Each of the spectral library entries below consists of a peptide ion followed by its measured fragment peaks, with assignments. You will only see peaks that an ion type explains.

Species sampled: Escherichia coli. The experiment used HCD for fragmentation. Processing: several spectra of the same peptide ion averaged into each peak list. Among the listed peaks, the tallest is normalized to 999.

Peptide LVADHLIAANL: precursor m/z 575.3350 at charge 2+
86.097 999 imm L/I
87.056 102 imm N
110.072 712 imm H
115.087 37 int(AA-CO)
132.102 88 y1
143.081 51 int(AA)
143.118 71 int(VA-CO)
171.113 64 int(VA)
185.165 195 a2
186.087 45 int(AN)
213.160 71 b2
229.118 73 y2-NH3
246.144 72 y2
256.165 54 int(IAA)
284.197 53 b3
300.155 36 y3-NH3
437.214 55 int(ADHL)
536.281 61 b5
649.367 112 b6
762.451 75 b7
833.489 60 b8
1019.550 39 y10-NH3
Confidence in the match: 99%

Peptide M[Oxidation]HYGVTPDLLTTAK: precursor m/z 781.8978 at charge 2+
218.150 210 y2
319.197 173 y3
420.245 372 y4
533.329 202 y5
646.412 332 y6
708.380 185 y13^2
858.492 931 y8
959.540 593 y9
1115.630 999 y11
1278.691 702 y12
1415.752 264 y13
Confidence in the match: 99%

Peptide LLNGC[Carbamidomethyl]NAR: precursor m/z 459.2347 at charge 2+
112.087 23 imm R-NH3
133.044 32 imm C(cam)
158.093 46 y1-NH3
172.072 14 int(NG)
175.119 170 y1
186.088 16 int(NA)
199.181 555 a2
227.176 107 b2
228.135 29 int(LN)
246.156 27 y2
343.174 64 y3-NH3
360.200 52 y3
520.231 36 y4
560.227 15 y5-NH3
577.252 255 y5
674.269 142 y6-NH3
691.295 999 y6
787.353 62 y7-NH3
804.379 170 y7
Confidence in the match: 99%

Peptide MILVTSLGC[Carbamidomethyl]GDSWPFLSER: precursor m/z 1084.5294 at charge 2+
104.053 37 imm M
120.081 36 imm F
175.119 191 y1
185.165 102 int(LV-CO)
213.160 97 int(LV)
217.137 456 a2
227.176 55 int(IL)
245.132 835 b2
296.197 81 int(LVT-H2O)
304.161 68 y2
314.208 97 int(LVT)
326.244 37 int(ILV)
358.216 706 b3
391.193 354 y3
429.289 82 a4
445.247 66 int(PFLS)
457.284 117 b4
504.277 113 y4
540.322 89 b5-H2O
558.331 60 b5
627.353 102 b6-H2O
645.363 38 b6
651.346 51 y5
731.371 68 y6-NH3
740.437 46 b7-H2O
748.398 849 y6
934.477 140 y7
1021.510 439 y8
1136.533 69 y9
1193.557 282 y10
1353.586 242 y11
1410.608 999 y12
1523.693 244 y13
1610.725 338 y14
1711.773 425 y15
1810.840 97 y16
Confidence in the match: 99%